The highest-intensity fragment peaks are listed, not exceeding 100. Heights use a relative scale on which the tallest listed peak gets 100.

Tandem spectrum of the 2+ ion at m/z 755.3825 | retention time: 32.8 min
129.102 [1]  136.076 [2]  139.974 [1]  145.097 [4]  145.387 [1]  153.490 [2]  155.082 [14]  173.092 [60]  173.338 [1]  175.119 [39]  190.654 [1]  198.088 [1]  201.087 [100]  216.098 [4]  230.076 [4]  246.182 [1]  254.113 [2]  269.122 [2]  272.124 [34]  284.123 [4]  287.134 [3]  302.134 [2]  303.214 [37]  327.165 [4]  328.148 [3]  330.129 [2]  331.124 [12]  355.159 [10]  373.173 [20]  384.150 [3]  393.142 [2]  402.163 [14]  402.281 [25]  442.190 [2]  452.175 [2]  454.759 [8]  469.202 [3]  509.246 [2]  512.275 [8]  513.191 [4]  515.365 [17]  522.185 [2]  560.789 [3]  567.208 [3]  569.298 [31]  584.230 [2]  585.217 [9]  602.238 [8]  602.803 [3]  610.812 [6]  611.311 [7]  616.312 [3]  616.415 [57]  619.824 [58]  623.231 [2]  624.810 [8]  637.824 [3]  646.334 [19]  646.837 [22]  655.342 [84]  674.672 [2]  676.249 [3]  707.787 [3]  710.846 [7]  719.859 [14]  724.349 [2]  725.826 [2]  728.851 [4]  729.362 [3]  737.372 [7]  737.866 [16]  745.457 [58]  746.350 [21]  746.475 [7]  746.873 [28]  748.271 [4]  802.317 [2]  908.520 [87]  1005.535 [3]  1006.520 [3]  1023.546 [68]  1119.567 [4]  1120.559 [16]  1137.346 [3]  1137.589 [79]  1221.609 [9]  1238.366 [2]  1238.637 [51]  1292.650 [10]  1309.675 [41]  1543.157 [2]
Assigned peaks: 175.119 [y1]; 303.214 [y2]; 402.281 [y3]; 515.365 [y4]; 616.415 [y5]; 745.457 [y6]; 908.520 [y7]; 454.759 [y7²⁺]; 1023.546 [y8]; 512.275 [y8²⁺]; 1137.589 [y9]; 569.298 [y9²⁺]; 1238.637 [y10]; 619.824 [y10²⁺]; 1309.675 [y11]; 655.342 [y11²⁺]; 719.859 [y12²⁺]; 201.087 [b2]; 272.124 [b3]; 373.173 [b4]; 602.238 [b6]; 1005.535 [y8-H2O]; 1006.520 [y8-NH3]; 1120.559 [y9-NH3]; 560.789 [y9-NH3²⁺]; 1221.609 [y10-NH3]; 610.812 [y10-H2O²⁺]; 611.311 [y10-NH3²⁺]; 1292.650 [y11-NH3]; 646.334 [y11-H2O²⁺]; 254.113 [b3-H2O]; 355.159 [b4-H2O]; 469.202 [b5-H2O]; 584.230 [b6-H2O]; 585.217 [b6-NH3]; 173.092 [a2]; 746.873 [parent-NH3²⁺]; 198.088 [internal TN-H2O]; 216.098 [internal TN]; 230.076 [internal ND]; 269.122 [internal ATN-H2O]; 284.123 [internal EAT-H2O]; 287.134 [internal ATN]; 302.134 [internal EAT]; 331.124 [internal TND]; 393.142 [internal NDY]; 402.163 [internal ATND]; 522.185 [internal NDYE]; 136.076 [immonium Y]; 646.837 [y11-H2O²⁺+i]
Suggested sequence: AEATNDYETLVKR (99%)
Modifications: none | Intensity explained: 88% | Backbone bonds with an ion: 12 of 12 | Protein match: DNA excision repair protein ERCC-6-like (ERCC6L, Q2NKX8)

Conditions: The biological material was derived from Homo sapiens. Note that fragmentation was by HCD.